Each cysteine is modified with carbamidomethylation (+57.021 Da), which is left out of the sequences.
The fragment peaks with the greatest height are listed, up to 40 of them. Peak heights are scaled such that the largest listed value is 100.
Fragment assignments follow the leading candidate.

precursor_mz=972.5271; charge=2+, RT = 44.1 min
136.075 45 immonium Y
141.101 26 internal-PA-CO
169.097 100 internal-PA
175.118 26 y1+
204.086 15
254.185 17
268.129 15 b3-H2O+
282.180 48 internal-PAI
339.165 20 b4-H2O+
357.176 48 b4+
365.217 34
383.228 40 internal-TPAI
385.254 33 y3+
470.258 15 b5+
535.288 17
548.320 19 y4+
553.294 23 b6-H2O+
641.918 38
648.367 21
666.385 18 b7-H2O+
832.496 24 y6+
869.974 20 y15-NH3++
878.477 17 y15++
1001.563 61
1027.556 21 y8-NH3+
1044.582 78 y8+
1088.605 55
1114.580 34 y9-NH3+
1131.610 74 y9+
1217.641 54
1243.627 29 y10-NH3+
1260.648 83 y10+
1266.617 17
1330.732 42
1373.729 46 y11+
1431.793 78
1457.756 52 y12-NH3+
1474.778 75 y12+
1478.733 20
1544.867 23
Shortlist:
#1 STPAITLESPDIK[Carbamyl]YPLR [0.85]
Chemical formula: C87H142N22O28
Monoisotopic mass: 1943.0364 Da
Precursor error: +1.7 ppm
Bonds covered: 11 of 16
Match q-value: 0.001
Source protein: NADH-cytochrome b5 reductase 3 (CYB5R3, Q0X0E5)
Taxon: Canis lupus
Order not fixed by the main ion series: S1-T2, P3-A4, P10-D11, I12-K13, P15-L16

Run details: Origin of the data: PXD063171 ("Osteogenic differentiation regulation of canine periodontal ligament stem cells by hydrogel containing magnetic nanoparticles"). This one is from Canis lupus lupus. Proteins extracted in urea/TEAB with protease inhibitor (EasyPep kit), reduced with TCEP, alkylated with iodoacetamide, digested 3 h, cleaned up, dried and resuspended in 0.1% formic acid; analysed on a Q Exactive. Sample conditions: material: periodontal ligament stem cells. The sample was digested using trypsin. Data acquired on Q Exactive.